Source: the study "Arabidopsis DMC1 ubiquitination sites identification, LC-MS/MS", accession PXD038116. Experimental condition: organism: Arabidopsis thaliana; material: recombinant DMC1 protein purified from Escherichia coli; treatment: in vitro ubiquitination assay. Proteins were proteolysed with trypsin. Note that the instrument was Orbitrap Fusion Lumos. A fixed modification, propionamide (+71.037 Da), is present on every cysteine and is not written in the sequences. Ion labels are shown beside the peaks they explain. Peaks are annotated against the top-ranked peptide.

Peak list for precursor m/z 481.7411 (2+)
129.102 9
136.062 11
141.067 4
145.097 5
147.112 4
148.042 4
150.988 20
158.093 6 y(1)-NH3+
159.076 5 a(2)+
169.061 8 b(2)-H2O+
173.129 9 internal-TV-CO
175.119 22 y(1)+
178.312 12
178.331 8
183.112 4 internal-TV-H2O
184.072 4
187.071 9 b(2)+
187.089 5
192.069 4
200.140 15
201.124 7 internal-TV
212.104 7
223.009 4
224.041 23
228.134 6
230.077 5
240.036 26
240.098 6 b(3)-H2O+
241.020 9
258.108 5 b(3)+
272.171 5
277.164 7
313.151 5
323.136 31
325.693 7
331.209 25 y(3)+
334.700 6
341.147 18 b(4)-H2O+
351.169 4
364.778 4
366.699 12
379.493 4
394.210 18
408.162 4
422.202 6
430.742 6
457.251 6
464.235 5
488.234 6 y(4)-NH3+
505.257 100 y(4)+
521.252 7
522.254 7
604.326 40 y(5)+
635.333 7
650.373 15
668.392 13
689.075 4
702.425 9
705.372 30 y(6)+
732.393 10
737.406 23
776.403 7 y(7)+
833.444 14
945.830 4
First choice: EGATVCGVR, probability 99%
PTMs: only the fixed ones; Molecular formula: C38H67N13O14S; Theoretical neutral mass: 961.4651 Da; Precursor mass error: +2.6 ppm; Share of listed intensity explained: 42%; Cleavages seen: 6 of 8; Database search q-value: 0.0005; Observed mass: 961.468 Da; Order not fixed by the main ion series: E1-G2, G7-V8